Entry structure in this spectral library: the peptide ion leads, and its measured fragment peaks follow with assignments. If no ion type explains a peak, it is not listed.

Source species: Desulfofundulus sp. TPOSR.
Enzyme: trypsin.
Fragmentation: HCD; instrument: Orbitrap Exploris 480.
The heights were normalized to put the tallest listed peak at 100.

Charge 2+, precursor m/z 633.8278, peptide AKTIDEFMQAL
* 101.071 [67] "immonium Q"
* 104.054 [94] "immonium M"
* 132.103 [100] "y1"
* 203.141 [85] "y2"
* 658.339 [33] "b6"
* 805.406 [75] "b7"
* 936.464 [58] "b8"
* 1064.510 [44] "b9"
Confidence: very high, 98%

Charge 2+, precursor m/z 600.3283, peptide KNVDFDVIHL
* 101.108 [4] "a1"
* 110.072 [100] "immonium H"
* 120.081 [11] "immonium F"
* 132.103 [3] "y1"
* 226.118 [6] "b2-NH3"
* 243.141 [4] "b2"
* 251.151 [29] "y2-H2O"
* 269.162 [48] "y2"
* 324.208 [3] "b3-H2O"
* 342.214 [4] "b3"
* 382.249 [7] "y3"
* 457.241 [5] "b4"
* 477.203 [5] "int VDFD"
* 481.315 [3] "y4"
* 534.781 [4] "b9(2+)"
* 535.282 [5] "b9(2+) isotope"
* 591.821 [3] "precursor-NH3(2+)"
* 592.320 [3] "precursor-NH3(2+) isotope"
* 701.326 [4] "b6-H2O"
* 719.341 [8] "b6"
* 743.411 [6] "y6"
* 801.386 [4] "b7-NH3"
* 818.403 [10] "b7"
* 858.440 [7] "y7"
* 903.494 [3] "a8"
* 914.464 [4] "b8-NH3"
* 931.498 [18] "b8"
* 957.503 [8] "y8"
* 1071.554 [9] "y9"
Confidence: very high, 99%

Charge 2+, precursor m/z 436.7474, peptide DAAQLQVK
* 101.072 [9] "immonium Q"
* 115.087 [3] "int AA-CO"
* 129.103 [19] "y1-H2O"
* 130.087 [7] "y1-NH3"
* 143.082 [4] "int AA"
* 147.113 [14] "y1"
* 159.077 [100] "a2"
* 187.072 [72] "b2"
* 200.104 [21] "int AQ"
* 228.172 [3] "y2-H2O"
* 240.099 [3] "b3-H2O"
* 242.152 [11] "int QL"
* 246.182 [13] "y2"
* 258.110 [10] "b3"
* 313.189 [5] "int AQL"
* 335.202 [4] "y6-NH3(2+)"
* 341.221 [3] "int LQV"
* 356.231 [6] "y3-H2O"
* 357.214 [8] "y3-NH3"
* 370.209 [6] "int QLQ"
* 374.243 [11] "y3"
* 384.226 [2] "int AAQL"
* 386.170 [3] "b4"
* 441.244 [7] "int AQLQ"
* 469.282 [3] "int QLQV"
* 487.326 [45] "y4"
* 598.360 [29] "y5-NH3"
* 615.385 [34] "y5"
* 669.394 [8] "y6-NH3"
* 686.423 [74] "y6"
Confidence: very high, 99%